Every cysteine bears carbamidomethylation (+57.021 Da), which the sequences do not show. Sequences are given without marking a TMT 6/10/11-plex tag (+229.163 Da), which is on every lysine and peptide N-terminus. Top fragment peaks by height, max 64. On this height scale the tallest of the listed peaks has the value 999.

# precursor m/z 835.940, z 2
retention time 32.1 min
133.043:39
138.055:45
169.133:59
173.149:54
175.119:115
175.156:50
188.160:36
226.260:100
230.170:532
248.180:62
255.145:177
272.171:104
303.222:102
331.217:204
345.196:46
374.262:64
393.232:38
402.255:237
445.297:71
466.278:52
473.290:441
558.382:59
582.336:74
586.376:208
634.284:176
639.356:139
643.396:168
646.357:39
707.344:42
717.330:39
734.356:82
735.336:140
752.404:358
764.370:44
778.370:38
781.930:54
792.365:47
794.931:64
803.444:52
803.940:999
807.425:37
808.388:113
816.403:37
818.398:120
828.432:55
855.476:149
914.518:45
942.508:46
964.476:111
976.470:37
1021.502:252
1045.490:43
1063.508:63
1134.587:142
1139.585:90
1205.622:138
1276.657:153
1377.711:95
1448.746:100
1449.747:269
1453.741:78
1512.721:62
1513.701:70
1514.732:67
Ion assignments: y1 at 175.119; whole tag at 230.170; y2-NH3 at 255.145; y2 at 272.171; a1 at 303.222; b1 at 331.217; a2 at 374.262; b2 at 402.255; a3 at 445.297; b3 at 473.290; a4 at 558.382; y6 at 582.336; b4 at 586.376; b5 at 643.396; y8-CH4SO at 752.404; prec-CH4SO^2 at 803.940; y8 at 816.403; b7 at 855.476; a8 at 914.518; b8 at 942.508; y11-CH4SO at 1021.502; y12-CH4SO at 1134.587; b11-CH4SO at 1139.585; y13-CH4SO at 1205.622; y14-CH4SO at 1276.657
Hits:
* TAALGPDSM(+15.99)GGPVPR - firm, 99%
Molecular formula: C68[13C]4H120N19[15N]O23S | Bond coverage: 10 of 14 | Protein's organism: Homo sapiens | Measured neutral mass: 1669.865 Da

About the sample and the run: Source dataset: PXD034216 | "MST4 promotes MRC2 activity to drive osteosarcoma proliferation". Sampled organism(s): Homo sapiens. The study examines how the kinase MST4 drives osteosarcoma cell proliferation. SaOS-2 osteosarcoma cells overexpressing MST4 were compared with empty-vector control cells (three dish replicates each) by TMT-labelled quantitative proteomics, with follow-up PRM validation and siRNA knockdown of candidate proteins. Recorded for this sample: strain: SaOS-2; material: osteosarcoma cells; tmt mix: MST4 overexpression and empty vector control, three replicates each. Digestion: trypsin. Instrument = Orbitrap Fusion; fragmentation = HCD.